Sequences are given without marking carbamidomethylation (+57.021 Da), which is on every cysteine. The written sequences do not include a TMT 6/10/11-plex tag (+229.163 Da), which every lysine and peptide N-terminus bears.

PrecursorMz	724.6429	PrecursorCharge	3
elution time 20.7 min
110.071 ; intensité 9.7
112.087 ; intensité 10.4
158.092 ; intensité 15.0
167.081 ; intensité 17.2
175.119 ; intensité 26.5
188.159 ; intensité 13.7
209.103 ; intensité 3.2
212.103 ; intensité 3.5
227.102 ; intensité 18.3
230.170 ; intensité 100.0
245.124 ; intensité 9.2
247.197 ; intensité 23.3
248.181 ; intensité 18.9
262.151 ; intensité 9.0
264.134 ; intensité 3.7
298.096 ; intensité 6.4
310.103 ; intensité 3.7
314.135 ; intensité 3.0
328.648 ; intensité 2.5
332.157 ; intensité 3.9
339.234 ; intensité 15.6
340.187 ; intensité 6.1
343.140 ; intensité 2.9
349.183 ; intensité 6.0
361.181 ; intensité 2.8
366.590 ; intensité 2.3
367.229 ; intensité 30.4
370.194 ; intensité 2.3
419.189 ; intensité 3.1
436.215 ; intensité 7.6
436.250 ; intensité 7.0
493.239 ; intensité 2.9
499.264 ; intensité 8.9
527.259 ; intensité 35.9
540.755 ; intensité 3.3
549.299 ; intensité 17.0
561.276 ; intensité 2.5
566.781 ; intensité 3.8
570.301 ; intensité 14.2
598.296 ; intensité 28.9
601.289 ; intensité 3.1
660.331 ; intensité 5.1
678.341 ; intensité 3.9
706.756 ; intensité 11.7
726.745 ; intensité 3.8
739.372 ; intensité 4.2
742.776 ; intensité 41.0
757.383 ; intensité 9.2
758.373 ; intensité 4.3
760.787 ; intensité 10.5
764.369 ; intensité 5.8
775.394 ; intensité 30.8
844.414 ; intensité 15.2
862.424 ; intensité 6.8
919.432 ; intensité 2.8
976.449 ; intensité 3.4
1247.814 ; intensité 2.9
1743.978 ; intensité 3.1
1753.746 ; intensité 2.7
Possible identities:
1. HCAPS(+79.97)PDRS(+79.97)PELSSSR (prob. 99%)
Modifications: phosphorylation on S5 and phosphorylation on S9 | Calculated mass: 2170.9071 Da | Intensity explained: 68% | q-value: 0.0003 | Protein match: RNA-binding protein 15 (RBM15, Q96T37) | Residues: 666-681 | Neutral mass: 2170.907 Da | Order not fixed by the main ion series: P4-S9
Assignments: {"175.12": "y1", "262.15": "y2", "349.18": "y3", "436.22": "y4", "549.30": "y5", "678.34": "y6", "775.39": "y7", "367.23": "b1", "527.26": "b2", "264.13": "b2 2+", "598.30": "b3", "158.09": "y1-NH3", "245.12": "y2-NH3", "332.16": "y3-NH3", "419.19": "y4-NH3", "660.33": "y6-H2O", "757.38": "y7-H2O", "758.37": "y7-NH3", "844.41": "y8-H3PO4", "764.37": "b5-H3PO4", "976.45": "b7-H3PO4", "566.78": "b8-H3PO4 2+", "339.23": "a1", "499.26": "a2", "570.30": "a3", "227.10": "internal-PE", "340.19": "internal-PEL", "110.07": "immonium H", "112.09": "immonium R-NH3", "230.17": "whole tag"}

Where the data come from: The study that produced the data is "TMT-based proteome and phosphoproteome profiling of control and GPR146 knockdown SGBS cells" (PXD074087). Source species: Homo sapiens. Digestion enzyme: trypsin. Spectra from Orbitrap Fusion Lumos, fragmentation method HCD.